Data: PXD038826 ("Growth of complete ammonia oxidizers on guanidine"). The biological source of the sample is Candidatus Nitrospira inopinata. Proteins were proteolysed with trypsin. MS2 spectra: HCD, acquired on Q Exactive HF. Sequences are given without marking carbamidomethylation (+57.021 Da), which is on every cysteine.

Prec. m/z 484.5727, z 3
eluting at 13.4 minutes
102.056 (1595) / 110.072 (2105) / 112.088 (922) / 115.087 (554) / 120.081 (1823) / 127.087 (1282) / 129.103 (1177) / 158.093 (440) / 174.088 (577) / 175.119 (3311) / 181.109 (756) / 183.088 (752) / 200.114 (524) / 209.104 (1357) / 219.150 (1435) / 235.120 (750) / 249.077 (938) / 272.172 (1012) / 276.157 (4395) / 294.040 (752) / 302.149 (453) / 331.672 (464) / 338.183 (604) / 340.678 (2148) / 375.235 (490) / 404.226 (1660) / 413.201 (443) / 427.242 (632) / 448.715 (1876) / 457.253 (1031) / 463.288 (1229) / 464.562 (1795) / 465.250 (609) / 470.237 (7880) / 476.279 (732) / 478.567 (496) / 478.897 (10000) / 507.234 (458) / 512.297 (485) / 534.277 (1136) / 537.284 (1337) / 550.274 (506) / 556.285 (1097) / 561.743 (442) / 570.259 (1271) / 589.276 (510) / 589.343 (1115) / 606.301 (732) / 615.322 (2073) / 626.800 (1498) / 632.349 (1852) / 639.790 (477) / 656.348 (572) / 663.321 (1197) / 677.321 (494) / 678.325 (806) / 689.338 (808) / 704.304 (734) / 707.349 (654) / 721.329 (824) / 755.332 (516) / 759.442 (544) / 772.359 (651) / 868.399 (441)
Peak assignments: 175.119 = y1 +R | 338.183 = y2 +Y | 276.157 = y4(2+) +GR | 340.678 = y5(2+) +E | 448.715 = y7(2+) +SE | 570.259 = y9(2+) +NE | 626.800 = y10(2+) +L | 200.114 = b1 +(carb)-R | 427.242 = b3 +LN | 556.285 = b4 +E | 772.359 = b6 +SE | 158.093 = y1-17 | 534.277 = y4-17 | 663.321 = y5-17 | 331.672 = y5-18(2+) | 561.743 = y9-17(2+) | 755.332 = b6-17 | 478.567 = precursor-18(3+) | 478.897 = precursor-17(3+) | 102.056 = imm. E | 112.088 = imm. R-17
Putative peptide: (carb)-RLNESEEGRYR
P(correct): 80%
Not ruled out: another sequence or form 20%